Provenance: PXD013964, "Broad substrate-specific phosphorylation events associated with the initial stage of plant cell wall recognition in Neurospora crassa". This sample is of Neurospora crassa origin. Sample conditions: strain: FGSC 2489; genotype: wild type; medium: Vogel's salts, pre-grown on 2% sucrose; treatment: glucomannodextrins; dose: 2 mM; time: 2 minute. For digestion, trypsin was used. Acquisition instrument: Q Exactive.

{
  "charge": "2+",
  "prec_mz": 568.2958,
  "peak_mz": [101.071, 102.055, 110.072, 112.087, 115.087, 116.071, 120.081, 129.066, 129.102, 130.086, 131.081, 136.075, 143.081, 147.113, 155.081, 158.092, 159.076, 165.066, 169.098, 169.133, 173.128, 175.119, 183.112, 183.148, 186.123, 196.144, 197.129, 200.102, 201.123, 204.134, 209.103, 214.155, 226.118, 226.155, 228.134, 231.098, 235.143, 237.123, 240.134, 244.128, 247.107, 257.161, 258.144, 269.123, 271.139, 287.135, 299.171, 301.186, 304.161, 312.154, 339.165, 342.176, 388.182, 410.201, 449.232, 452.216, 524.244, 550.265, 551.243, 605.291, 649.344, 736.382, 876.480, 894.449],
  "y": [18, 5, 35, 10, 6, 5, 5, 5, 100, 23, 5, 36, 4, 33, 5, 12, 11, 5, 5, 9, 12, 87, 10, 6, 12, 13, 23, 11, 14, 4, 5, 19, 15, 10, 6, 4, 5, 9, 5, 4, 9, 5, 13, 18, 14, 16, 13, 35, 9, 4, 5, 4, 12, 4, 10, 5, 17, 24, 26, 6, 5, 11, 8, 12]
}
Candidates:
#1 QLSASVTSSQK | highly likely
Modified residues: none
Elemental formula: C46H82N14O19
Theoretical neutral mass: 1134.5881 Da
Precursor mass error: -9.7 ppm
Matched intensity: 32%
Bonds covered: 5 of 10
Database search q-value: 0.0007
From protein: CID domain-containing protein (NCU06470, Q7RYU9)
Location: 17-27
Fragment assignments:
mz,ion
101.071,a1
129.102,y1-H2O
130.086,y1-NH3
147.113,y1
214.155,a2
257.161,y2-H2O
258.144,y2-NH3
301.186,a3
312.154,b3-NH3
449.232,y4
649.344,y6
736.382,y7
894.449,y9